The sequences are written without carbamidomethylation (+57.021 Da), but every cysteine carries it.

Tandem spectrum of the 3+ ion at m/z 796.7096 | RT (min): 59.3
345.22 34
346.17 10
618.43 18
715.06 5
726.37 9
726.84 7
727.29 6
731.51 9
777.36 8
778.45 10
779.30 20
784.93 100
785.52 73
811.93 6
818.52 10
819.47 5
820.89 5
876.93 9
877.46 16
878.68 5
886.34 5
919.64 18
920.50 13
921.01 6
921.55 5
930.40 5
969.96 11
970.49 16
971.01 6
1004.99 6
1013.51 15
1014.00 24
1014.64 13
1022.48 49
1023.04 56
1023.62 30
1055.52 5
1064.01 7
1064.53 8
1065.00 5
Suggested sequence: DLTDTLM[Oxidation]DNM[Oxidation]SSLTSLSVSTPK (confidence 90%)
PTMs: oxidation on M7 and oxidation on M10 | Elemental formula: C97H166N24O41S2 | Precursor error: -0.6 ppm | Intensity explained: 33% | Bond coverage: 5 of 21 | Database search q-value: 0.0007 | Protein: SCY1-like protein 2 (SCYL2, Q6P3W7) | Observed mass: 2387.107 Da
Assignments:
m/z 345.22: y3
m/z 618.43: y6
m/z 726.37: b13-H2O^2
m/z 731.51: y7
m/z 778.45: a7
m/z 818.52: y8
m/z 819.47: y8 M+1
m/z 876.93: b16-H2O^2
m/z 919.64: y9
m/z 920.50: y9 M+1
m/z 969.96: b18-H2O^2
m/z 1013.51: b19-H2O^2
m/z 1022.48: b19^2
m/z 1064.01: b20-H2O^2

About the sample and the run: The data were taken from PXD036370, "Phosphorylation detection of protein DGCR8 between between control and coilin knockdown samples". The sample was sourced from Homo sapiens. Sample conditions: material: DGCR8 protein gel band; genotype: control; extract: in-gel tryptic digest. Digestion of the proteins employed trypsin. Instrument and fragmentation method: Orbitrap Fusion, CID. MS2 resolution: low (0.5 m/z tolerance).